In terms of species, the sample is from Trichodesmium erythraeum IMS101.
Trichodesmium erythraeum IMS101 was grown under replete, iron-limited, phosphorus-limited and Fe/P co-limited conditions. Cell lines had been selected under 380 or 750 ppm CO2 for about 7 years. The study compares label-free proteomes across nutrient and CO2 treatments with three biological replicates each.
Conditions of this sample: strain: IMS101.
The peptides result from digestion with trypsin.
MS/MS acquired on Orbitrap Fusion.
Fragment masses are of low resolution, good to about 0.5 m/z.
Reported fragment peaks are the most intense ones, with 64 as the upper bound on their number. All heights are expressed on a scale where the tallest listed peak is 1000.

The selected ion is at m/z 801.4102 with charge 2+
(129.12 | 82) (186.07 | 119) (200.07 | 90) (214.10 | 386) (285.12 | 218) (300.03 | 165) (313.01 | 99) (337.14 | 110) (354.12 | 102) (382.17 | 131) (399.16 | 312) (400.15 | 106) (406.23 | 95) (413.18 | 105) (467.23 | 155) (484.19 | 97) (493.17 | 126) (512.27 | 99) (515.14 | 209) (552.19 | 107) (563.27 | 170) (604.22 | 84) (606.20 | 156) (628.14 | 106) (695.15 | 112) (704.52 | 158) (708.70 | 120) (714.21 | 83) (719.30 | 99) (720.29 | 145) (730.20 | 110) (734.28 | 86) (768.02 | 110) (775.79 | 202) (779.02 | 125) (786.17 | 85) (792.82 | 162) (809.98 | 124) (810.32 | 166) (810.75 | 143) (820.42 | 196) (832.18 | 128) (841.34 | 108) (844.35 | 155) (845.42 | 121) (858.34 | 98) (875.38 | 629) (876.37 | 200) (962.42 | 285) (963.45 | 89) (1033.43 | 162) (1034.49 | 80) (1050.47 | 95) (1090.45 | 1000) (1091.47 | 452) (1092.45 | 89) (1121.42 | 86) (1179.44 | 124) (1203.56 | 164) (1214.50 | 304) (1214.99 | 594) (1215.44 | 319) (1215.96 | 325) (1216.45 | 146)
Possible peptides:
#1 VNANIGASPNTSDITK	0.99
Modified residues: none; Monoisotopic mass: 1600.8057 Da; Precursor mass error: +0.1 ppm; Backbone bonds with an ion: 8 of 15; Neutral mass: 1600.806 Da; Order taken from the database: V1-N2, P9-T11, S12-K16
Peak annotations:
563.27  y5
875.38  y8 +PNT
962.42  y9 +S
1033.43  y10 +A
1090.45  y11 +G
1203.56  y12 +I
214.10  b2 +VN
285.12  b3 +A
399.16  b4 +N
512.27  b5 +I
129.12  y1-H2O
858.34  y8-NH3
382.17  b4-NH3
552.19  b6-NH3
186.07  a2
484.19  a5
400.15  b4 M+1
876.37  y8 M+1
963.45  y9 M+1
1034.49  y10 M+1
1091.47  y11 M+1